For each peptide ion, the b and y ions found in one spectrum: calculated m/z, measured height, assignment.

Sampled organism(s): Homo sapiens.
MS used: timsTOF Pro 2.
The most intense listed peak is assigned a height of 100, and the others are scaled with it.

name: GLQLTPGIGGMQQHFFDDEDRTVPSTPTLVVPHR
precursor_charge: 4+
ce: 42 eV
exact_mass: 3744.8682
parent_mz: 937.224
masses: [299.171,412.255,459.780,513.303,607.367,720.452,780.454,780.461,821.499,837.483,918.552,960.003,1017.516,1091.050,1320.629,1414.669,1455.204]
heights: [41.53,33.47,49.61,100.00,33.47,25.00,35.38,58.45,16.15,8.46,37.30,24.61,38.84,45.39,3.85,22.69,67.29]
annotation: ["b3","b4","y8(2+)","b5","y5","y6","y14(2+)","b8","y7","b9","y8","y17(2+)","y18(2+)","y19(2+)","b24(2+)","b26(2+)","y25(2+)"]

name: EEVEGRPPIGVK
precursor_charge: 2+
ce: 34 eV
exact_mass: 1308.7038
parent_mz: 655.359
masses: [544.225,700.326,766.493,823.515,952.557,1051.626,1064.537,1163.605]
heights: [8.65,86.52,41.36,82.71,73.10,82.71,100.00,53.86]
annotation: ["b5","b6","y7","y8","y9","y10","b10","b11"]

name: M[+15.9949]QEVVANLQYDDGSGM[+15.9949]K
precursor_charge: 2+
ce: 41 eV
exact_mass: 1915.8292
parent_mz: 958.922
masses: [276.101,405.144,504.212,603.281,610.250,674.318,725.277,788.361,888.340,901.445,1129.483,1192.567,1243.526,1307.594,1314.563,1413.631,1512.700]
heights: [79.74,24.84,62.11,65.38,86.91,42.48,33.33,43.14,41.82,100.00,36.60,84.33,29.42,16.99,22.88,32.69,39.87]
annotation: ["b2","b3","b4","b5","y6","b6","y7","b7","y8","b8","y10","b10","y11","b11","y12","y13","y14"]

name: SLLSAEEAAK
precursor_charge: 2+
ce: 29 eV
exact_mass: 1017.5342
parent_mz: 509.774
masses: [289.187,314.207,401.239,418.230,472.277,547.272,618.309,705.341,730.362,818.425,931.509]
heights: [32.37,27.71,10.18,21.79,16.91,24.04,31.15,100.00,17.31,73.54,14.05]
annotation: ["y3","b3","b4","y4","b5","y5","y6","y7","b7","y8","y9"]

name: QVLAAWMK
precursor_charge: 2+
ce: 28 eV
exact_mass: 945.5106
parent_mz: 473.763
masses: [278.153,464.233,535.270,606.307,719.391,818.459]
heights: [39.18,52.64,37.96,77.15,100.00,21.23]
annotation: ["y2","y3","y4","y5","y6","y7"]

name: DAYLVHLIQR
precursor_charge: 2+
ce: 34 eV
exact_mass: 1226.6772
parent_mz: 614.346
masses: [463.219,529.346,666.405,699.346,765.473,878.557,925.514,1041.620]
heights: [82.62,78.47,100.00,15.56,79.64,28.15,48.51,34.74]
annotation: ["b4","y4","y5","b6","y6","y7","b8","y8"]

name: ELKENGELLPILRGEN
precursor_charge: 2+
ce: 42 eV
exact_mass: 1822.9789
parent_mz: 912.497
masses: [500.271,701.394,798.447,911.531,913.463,1024.615,1026.547,1324.722,1453.765]
heights: [75.98,46.92,37.43,58.11,77.10,31.27,51.95,11.18,100.00]
annotation: ["b4","y6","y7","y8","b8","y9","b9","y12","y13"]

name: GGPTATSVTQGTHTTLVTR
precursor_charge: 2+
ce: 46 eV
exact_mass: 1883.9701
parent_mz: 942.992
masses: [488.319,572.267,589.367,772.384,985.543,1195.570,1214.649,1313.717]
heights: [36.35,93.31,100.00,32.74,29.69,11.52,32.13,43.63]
annotation: ["y4","b7","y5","b9","y9","b13","y11","y12"]